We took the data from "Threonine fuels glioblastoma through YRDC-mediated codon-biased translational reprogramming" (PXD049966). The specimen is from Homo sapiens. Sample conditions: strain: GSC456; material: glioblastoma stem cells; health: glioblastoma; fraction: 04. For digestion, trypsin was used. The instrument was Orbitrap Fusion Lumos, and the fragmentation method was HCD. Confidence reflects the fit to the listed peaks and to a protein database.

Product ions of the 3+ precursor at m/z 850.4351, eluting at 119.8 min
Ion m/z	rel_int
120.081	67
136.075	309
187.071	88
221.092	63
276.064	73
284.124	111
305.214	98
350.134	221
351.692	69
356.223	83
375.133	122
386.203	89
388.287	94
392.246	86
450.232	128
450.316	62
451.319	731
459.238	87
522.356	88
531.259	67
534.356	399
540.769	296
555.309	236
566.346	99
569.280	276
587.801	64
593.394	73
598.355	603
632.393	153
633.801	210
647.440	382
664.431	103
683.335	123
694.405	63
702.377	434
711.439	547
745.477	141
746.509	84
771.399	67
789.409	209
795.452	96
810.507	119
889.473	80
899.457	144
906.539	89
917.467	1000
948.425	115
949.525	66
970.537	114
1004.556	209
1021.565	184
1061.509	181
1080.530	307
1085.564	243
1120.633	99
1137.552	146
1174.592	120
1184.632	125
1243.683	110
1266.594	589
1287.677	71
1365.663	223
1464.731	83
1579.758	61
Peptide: [TMTpro]-SYFSQYGEVVDC[Carbamidomethyl]VIM[Oxidation]K[TMTpro]
Est. probability: 99%
Mods: a TMTpro tag on the N-terminus, carbamidomethylation on C12, oxidation on M15 and a TMTpro tag on K16
Mass error: -0.2 ppm
Intensity explained: 72%
Cleavages seen: 15 of 15
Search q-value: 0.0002
Protein match: DAZ-associated protein 1 (DAZAP1, Q96EP5)
Protein positions: 28-43
Taxon: Homo sapiens
Precursor neutral mass: 2548.283 Da
Peaks accounted for: b5 = 917.467, y1 = 451.319, y2 = 598.355, b8 = 1266.594, y3 = 711.439, b3 = 702.377, y2-CH4SO = 534.356, y3-CH4SO = 647.440, immonium Y = 136.075, b6 = 1080.530, y6 = 1085.564, b2 = 555.309, b9 = 1365.663, internal-YGE = 350.134, b4 = 789.409, y6-CH4SO = 1021.565, b7 = 1137.552, b5-H2O = 899.457, y7 = 1184.632, internal-VDC[Carbamidomethyl] = 375.133, y4 = 810.507, y5 = 970.537, y7-CH4SO = 1120.633, tag ion = 305.214, y5-CH4SO = 906.539, internal-GE = 187.071, b1 = 392.246, y4-CH4SO = 746.509, b10 = 1464.731, y3(2+) = 356.223, a5 = 889.473, internal-DC[Carbamidomethyl] = 276.064, b4-H2O = 771.399, immonium F = 120.081, y3-NH3 = 694.405, internal-YG = 221.092, b11 = 1579.758
Likely also present: [TMTpro]-SYDYDLIIIGGGSGGLAAAK[TMTpro] (3+, m/z 850.47): y2 = 522.356, y3 = 593.394, y4 = 664.431, b5 = 948.425, b6 = 1061.509, b7 = 1174.592, b8 = 1287.677